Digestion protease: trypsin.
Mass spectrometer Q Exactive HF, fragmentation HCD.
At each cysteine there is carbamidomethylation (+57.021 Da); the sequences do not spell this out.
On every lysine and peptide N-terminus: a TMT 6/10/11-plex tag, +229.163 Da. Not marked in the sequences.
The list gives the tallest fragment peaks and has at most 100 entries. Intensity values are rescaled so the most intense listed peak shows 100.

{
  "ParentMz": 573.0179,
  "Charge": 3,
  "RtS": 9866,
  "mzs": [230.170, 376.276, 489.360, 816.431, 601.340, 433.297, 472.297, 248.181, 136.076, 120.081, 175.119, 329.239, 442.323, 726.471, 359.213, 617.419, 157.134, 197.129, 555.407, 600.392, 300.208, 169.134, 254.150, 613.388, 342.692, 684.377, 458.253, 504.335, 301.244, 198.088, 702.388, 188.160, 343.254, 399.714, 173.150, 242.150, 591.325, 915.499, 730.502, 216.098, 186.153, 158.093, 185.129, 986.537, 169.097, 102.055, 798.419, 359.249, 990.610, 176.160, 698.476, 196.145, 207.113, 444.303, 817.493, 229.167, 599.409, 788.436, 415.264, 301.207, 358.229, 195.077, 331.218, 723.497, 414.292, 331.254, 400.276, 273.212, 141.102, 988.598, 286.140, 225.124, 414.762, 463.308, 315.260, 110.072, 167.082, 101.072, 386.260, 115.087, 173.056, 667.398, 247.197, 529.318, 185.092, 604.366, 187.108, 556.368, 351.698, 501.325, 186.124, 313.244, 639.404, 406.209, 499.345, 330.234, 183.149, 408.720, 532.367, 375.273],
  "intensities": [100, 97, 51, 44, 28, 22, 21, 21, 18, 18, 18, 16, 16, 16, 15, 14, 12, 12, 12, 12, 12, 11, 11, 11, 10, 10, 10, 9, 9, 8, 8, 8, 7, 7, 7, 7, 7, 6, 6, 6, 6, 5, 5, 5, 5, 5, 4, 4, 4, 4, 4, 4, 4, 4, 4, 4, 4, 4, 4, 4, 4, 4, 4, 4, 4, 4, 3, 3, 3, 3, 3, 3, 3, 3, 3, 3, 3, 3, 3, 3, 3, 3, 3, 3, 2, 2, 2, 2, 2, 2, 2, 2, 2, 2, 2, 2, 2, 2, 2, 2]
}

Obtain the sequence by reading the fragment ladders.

In neutral form, the 3+ precursor at m/z 573.0179 has a mass of 1716.032 Da.

y ladder, read from the C-terminal end, beginning with water plus a proton (19.018):
y1 376.276: +357.258 = K(+229.16)
y2 433.297: +57.021 = G
y3 504.335: +71.038 = A
y4 667.398: +163.063 = Y
Difference between MH+ and the last y ion: 1049.64 = a gap (residues unknown)

We read the b series from the N-terminus, starting from a proton (1.007):
b1 329.239: +328.232 = V with the terminal +229.16
b2 442.323: +113.084 = L/I
b3 499.345: +57.022 = G
b4 556.368: +57.023 = G
b5 613.388: +57.020 = G
b6 726.471: +113.083 = L/I

Between the cleavages of b 726.471 and y 667.398, by the precursor mass: 324.18 = a gap (residues unknown)

Sequence with mass gaps: VLGGGL[324.18 Da]YAGK. L is written for L/I.

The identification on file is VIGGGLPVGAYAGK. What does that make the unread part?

PVGA accounts for the 324.18 gap (calc. 324.180).
Total: 1716.034 Da calculated, 1716.032 Da from the precursor.

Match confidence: 95%
Assignments: 136.076 is imm. Y, 230.170 is tag ion, 254.150 is internal PVG, 301.244 is a1+, 329.239 is b1+, 359.249 is y1-NH3+, 376.276 is y1+, 433.297 is y2+, 442.323 is b2+, 499.345 is b3+, 504.335 is y3+, 556.368 is b4+, 601.340 is y11-NH3++, 613.388 is b5+, 667.398 is y4+, 698.476 is a6+, 726.471 is b6+
Probably co-isolated: ELETNVALQLK, charge 3, m/z 572.68; its peaks: 472.297 is b2+, 489.360 is y2+, 617.419 is y3+, 702.388 is b4+, 730.502 is y4+, 816.431 is b5+, 915.499 is b6+, 986.537 is b7+